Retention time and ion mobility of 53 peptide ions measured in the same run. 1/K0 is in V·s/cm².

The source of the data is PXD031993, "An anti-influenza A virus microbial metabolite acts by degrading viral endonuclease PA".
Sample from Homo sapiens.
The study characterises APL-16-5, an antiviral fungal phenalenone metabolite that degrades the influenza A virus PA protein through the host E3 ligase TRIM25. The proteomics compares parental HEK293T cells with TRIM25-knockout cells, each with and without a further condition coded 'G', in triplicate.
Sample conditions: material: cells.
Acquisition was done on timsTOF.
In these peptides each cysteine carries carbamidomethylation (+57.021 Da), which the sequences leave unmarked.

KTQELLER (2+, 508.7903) RT 10.5 min; 1/K0 = 0.869
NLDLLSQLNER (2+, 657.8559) RT 60.1 min; 1/K0 = 0.964
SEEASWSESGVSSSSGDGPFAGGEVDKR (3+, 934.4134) RT 38.1 min; 1/K0 = 0.998
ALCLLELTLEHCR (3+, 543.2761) RT 65.5 min; 1/K0 = 0.872
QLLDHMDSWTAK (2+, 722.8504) RT 41.8 min; 1/K0 = 1.007
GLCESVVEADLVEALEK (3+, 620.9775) RT 81.1 min; 1/K0 = 0.902
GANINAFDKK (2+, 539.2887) RT 13.2 min; 1/K0 = 0.900
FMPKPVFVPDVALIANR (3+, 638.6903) RT 74.5 min; 1/K0 = 0.881
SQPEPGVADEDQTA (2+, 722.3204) RT 17.8 min; 1/K0 = 0.971
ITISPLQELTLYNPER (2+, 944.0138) RT 79.3 min; 1/K0 = 1.152
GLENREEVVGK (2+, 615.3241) RT 10.4 min; 1/K0 = 0.949
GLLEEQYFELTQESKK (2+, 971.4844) RT 56.2 min; 1/K0 = 1.219
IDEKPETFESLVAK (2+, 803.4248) RT 43.0 min; 1/K0 = 1.072
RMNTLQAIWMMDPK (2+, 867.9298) RT 63.5 min; 1/K0 = 1.142
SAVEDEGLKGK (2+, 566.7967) RT 7.9 min; 1/K0 = 0.906
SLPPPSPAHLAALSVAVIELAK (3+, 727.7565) RT 84.9 min; 1/K0 = 0.940
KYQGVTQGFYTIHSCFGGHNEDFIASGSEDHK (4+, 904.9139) RT 44.1 min; 1/K0 = 1.104
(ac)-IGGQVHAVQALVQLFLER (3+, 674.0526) RT 79.7 min; 1/K0 = 0.868
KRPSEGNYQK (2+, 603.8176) RT 4.7 min; 1/K0 = 0.893
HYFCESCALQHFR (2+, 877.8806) RT 30.6 min; 1/K0 = 1.148
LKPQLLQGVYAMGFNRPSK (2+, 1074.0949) RT 54.1 min; 1/K0 = 1.284
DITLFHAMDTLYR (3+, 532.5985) RT 72.9 min; 1/K0 = 0.815
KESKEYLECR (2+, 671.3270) RT 7.3 min; 1/K0 = 0.962
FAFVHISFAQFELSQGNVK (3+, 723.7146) RT 77.6 min; 1/K0 = 0.900
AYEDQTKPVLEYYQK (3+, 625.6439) RT 33.2 min; 1/K0 = 0.865
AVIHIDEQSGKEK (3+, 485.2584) RT 10.6 min; 1/K0 = 0.798
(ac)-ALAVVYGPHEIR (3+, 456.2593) RT 26.1 min; 1/K0 = 0.814
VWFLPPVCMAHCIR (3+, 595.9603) RT 72.5 min; 1/K0 = 0.922
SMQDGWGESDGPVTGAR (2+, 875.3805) RT 32.9 min; 1/K0 = 1.063
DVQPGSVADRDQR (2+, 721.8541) RT 9.0 min; 1/K0 = 1.027
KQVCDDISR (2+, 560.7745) RT 7.4 min; 1/K0 = 0.890
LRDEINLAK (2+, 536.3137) RT 19.3 min; 1/K0 = 0.899
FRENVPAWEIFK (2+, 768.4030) RT 57.6 min; 1/K0 = 1.032
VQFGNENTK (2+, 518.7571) RT 11.4 min; 1/K0 = 0.844
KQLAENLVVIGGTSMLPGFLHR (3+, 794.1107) RT 73.4 min; 1/K0 = 1.072
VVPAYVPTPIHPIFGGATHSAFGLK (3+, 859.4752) RT 66.2 min; 1/K0 = 1.088
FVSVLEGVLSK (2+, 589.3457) RT 55.4 min; 1/K0 = 0.931
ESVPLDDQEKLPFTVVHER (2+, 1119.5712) RT 49.1 min; 1/K0 = 1.244
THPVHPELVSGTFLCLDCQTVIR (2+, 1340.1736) RT 60.9 min; 1/K0 = 1.351
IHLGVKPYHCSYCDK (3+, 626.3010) RT 16.8 min; 1/K0 = 0.897
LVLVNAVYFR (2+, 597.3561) RT 65.6 min; 1/K0 = 0.940
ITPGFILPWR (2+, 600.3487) RT 78.0 min; 1/K0 = 0.902
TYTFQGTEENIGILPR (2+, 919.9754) RT 59.8 min; 1/K0 = 1.149
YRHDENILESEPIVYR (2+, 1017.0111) RT 40.0 min; 1/K0 = 1.172
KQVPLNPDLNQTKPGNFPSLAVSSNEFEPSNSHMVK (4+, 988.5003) RT 53.2 min; 1/K0 = 1.167
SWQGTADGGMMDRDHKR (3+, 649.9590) RT 12.2 min; 1/K0 = 0.888
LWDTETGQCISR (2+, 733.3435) RT 31.7 min; 1/K0 = 1.001
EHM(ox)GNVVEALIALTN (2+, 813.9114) RT 81.5 min; 1/K0 = 1.084
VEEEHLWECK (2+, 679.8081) RT 23.1 min; 1/K0 = 0.979
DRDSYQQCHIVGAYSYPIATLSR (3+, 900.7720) RT 51.1 min; 1/K0 = 0.987
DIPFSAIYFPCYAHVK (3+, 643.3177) RT 75.6 min; 1/K0 = 0.947
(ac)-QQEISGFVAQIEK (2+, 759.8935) RT 46.6 min; 1/K0 = 1.039
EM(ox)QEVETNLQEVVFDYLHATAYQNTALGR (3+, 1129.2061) RT 86.4 min; 1/K0 = 1.132